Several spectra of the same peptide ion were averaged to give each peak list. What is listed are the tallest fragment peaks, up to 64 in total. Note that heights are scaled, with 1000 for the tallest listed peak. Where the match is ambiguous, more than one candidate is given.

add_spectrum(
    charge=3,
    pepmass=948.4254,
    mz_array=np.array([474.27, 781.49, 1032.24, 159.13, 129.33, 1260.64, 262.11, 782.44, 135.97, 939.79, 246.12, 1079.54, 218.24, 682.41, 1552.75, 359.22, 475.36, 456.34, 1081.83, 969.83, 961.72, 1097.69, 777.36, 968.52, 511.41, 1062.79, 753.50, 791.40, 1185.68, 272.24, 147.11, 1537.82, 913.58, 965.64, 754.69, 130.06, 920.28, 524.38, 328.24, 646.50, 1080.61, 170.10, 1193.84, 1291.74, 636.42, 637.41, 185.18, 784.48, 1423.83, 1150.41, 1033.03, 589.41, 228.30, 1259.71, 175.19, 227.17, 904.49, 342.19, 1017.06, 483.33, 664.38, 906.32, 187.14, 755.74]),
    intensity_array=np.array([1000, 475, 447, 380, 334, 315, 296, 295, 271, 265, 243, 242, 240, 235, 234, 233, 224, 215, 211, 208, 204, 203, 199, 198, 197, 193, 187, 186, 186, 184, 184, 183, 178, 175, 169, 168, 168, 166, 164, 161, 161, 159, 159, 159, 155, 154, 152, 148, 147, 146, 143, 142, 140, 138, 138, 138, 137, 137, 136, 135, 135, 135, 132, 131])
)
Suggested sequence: GDVWSHVPFEHPSTFDTLAMDPDDK (confidence 99%)
PTMs: none
Matched intensity: 53%
Bonds covered: 14 of 24
Residues whose order the peaks leave open: G1-V3, P8-H11, P12-D16, P22-D23
Marked peaks: 147.11 y1, 262.11 y2, 474.27 y4, 589.41 y5, 791.40 y7, 904.49 y8, 1552.75 y14, 1032.24 y18 2+, 1081.83 y19 2+, 1150.41 y20 2+, 1193.84 y21 2+, 272.24 b3, 682.41 b6, 781.49 b7, 646.50 b11 2+, 920.28 b16 2+, 1062.79 b19 2+, 1185.68 b21 2+, 129.33 y1-H2O, 130.06 y1-NH3, 359.22 y3-H2O, 456.34 y4-H2O, 664.38 b6-H2O, 961.72 b17-H2O 2+, 1291.74 b11 or b23 2+, 159.13 imm(W), 475.36 y4 isotope, 782.44 b7 isotope

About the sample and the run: The biological material was derived from Zea mays. Fragmentation mode: HCD. Fragment tolerance: 0.5 m/z.